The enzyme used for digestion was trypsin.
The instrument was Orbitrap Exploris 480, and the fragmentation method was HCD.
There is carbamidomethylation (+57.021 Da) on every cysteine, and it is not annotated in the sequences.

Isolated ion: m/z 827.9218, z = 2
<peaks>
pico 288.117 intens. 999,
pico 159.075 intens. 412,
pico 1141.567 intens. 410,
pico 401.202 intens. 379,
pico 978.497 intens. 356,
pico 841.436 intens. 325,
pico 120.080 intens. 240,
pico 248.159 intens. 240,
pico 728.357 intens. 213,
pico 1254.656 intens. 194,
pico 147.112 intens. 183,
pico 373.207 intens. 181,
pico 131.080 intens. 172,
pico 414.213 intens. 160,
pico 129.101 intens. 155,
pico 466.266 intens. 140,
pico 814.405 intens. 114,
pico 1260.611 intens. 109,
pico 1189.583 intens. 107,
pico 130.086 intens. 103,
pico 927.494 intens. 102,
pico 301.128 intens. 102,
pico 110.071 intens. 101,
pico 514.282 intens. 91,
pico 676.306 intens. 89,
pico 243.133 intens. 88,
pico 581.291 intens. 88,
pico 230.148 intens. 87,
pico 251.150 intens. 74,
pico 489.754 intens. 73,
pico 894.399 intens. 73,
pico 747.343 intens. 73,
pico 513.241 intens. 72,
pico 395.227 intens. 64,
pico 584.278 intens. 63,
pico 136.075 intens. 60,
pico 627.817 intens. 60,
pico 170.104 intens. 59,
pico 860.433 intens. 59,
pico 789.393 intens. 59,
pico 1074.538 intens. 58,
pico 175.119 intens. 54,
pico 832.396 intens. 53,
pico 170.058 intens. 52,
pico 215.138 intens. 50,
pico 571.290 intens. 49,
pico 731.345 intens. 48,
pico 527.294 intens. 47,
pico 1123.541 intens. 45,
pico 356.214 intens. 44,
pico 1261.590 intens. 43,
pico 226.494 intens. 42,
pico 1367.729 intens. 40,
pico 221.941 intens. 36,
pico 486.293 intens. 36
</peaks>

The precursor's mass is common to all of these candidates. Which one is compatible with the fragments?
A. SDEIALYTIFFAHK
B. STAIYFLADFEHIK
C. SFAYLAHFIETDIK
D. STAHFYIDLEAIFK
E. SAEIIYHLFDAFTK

SAEIIYHLFDAFTK, option E. Match counts for b and y ions: 1 for A, 2 for B, 1 for C, 1 for D and 22 for E.

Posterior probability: 99%
Fragment ions: 110.071 -> imm. H, 120.080 -> imm. F, 129.101 -> y1-H2O, 130.086 -> y1-NH3, 131.080 -> a2, 136.075 -> imm. Y, 147.112 -> y1, 159.075 -> b2, 215.138 -> int(EI-CO), 230.148 -> y2-H2O, 243.133 -> int(EI), 248.159 -> y2, 251.150 -> int(HL), 288.117 -> b3, 301.128 -> int(YH), 356.214 -> int(EII), 373.207 -> a4, 395.227 -> y3, 401.202 -> b4, 414.213 -> int(IYH), 466.266 -> y4, 486.293 -> a5, 489.754 -> y8++, 513.241 -> int(HLFD), 514.282 -> b5, 527.294 -> int(IIYH), 571.290 -> y9++, 581.291 -> y5, 627.817 -> y10++, 728.357 -> y6, 814.405 -> b7, 841.436 -> y7, 927.494 -> b8, 978.497 -> y8, 1123.541 -> y9-H2O, 1141.567 -> y9, 1189.583 -> b10, 1254.656 -> y10, 1260.611 -> b11, 1367.729 -> y11